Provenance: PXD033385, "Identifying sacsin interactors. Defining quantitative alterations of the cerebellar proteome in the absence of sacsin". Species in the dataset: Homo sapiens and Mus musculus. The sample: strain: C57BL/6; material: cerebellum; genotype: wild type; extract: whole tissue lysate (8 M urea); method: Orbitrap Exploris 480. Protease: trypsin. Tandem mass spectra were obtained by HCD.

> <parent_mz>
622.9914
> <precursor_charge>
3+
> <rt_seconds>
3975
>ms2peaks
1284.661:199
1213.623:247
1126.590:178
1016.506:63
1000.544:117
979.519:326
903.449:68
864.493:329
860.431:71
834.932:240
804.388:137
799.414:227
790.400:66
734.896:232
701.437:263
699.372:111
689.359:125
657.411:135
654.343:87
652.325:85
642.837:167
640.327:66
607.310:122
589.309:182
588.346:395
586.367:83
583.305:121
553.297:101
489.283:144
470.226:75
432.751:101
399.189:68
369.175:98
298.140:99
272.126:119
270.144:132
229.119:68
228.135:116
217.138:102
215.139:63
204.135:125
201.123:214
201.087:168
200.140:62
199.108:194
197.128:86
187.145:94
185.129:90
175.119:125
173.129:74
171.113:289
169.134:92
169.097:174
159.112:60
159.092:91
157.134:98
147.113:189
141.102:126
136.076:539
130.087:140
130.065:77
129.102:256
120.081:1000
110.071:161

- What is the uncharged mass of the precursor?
  Result 1865.952 Da; calc: (m/z − 1.00728) × 3.

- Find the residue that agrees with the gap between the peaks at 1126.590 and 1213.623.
  Peak-to-peak difference 87.033; matches serine (S), residue mass 87.032.

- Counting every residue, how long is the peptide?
  The peptide has 17 residues.

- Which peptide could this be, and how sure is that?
  1. TPAEALASFDYIVREGK 99%

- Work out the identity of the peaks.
  120.081 = Imm-F | 129.102 = y(1)-H2O | 130.087 = y(1)-NH3 | 136.076 = Imm-Y | 141.102 = int PA-CO | 147.113 = y(1) | 157.134 = int AL-CO | 169.097 = int PA | 171.113 = a(2) | 185.129 = int AL | 199.108 = b(2) | 201.087 = int AE | 204.135 = y(2) | 270.144 = b(3) | 272.126 = int AEA | 298.140 = int PAE | 369.175 = int PAEA | 399.189 = b(4) | 432.751 = y(7)^2 | 470.226 = b(5) | 489.283 = y(4) | 553.297 = int PAEALA | 583.305 = b(6) | 588.346 = y(5) | 589.309 = y(16)^3 | 607.310 = y(10)^2 | 642.837 = y(11)^2 | 654.343 = b(7) | 699.372 = y(12)^2 | 701.437 = y(6) | 734.896 = y(13)^2 | 790.400 = y(14)-H2O^2 | 799.414 = y(14)^2 | 834.932 = y(15)^2 | 864.493 = y(7) | 979.519 = y(8) | 1126.590 = y(9) | 1213.623 = y(10) | 1284.661 = y(11)